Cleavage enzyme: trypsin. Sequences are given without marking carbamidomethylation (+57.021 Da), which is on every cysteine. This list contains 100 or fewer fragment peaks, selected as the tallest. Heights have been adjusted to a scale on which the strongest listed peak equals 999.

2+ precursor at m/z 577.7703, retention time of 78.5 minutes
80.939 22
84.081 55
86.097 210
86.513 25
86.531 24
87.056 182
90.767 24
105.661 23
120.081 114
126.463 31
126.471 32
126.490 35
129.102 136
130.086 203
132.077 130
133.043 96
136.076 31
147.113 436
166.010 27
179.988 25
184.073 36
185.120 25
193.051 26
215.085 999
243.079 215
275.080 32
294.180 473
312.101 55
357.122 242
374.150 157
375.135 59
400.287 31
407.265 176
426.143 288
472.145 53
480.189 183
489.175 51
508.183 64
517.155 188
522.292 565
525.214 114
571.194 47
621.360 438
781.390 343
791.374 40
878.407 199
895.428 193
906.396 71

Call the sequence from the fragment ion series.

Precursor: m/z 577.7703; charge: 2+; neutral mass: 1153.526 Da.

y series read C-terminus first; origin at water plus a proton (19.018):
y1 147.113: +128.095 = K
y2 294.180: +147.067 = F
y3 407.265: +113.085 = L/I
y4 522.292: +115.027 = D
y5 621.360: +99.068 = V
y6 781.390: +160.030 = C(+57.02)
y7 895.428: +114.038 = N
What is left from the last y ion to MH+: 259.11 = maybe C(+57.02) + V, or M + Q; order not shown

So far the sequence reads [259.11 Da]NCVDLFK, with masses in place of the unread parts. Mass does not tell L from I, so L stands for either.

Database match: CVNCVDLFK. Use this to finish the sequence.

259.11 = C(+57.02)V (calculated 259.099)
Total: 1153.526 Da calculated, 1153.526 Da from the precursor.

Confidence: 0.99
Fragment matches: 522.292 [y4], 294.180 [y2], 621.360 [y5], 147.113 [y1], 781.390 [y6], 357.122 [b3-NH3], 86.097 [imm. L/I], 130.086 [y1-NH3], 878.407 [y7-NH3], 895.428 [y7], 517.155 [b4-NH3], 87.056 [imm. N], 407.265 [y3], 374.150 [b3], 129.102 [y1-H2O], 120.081 [imm. F], 133.043 [a1], 375.135 [int CVD], 84.081 [imm. K-NH3], 489.175 [int NCVD], 275.080 [int NC]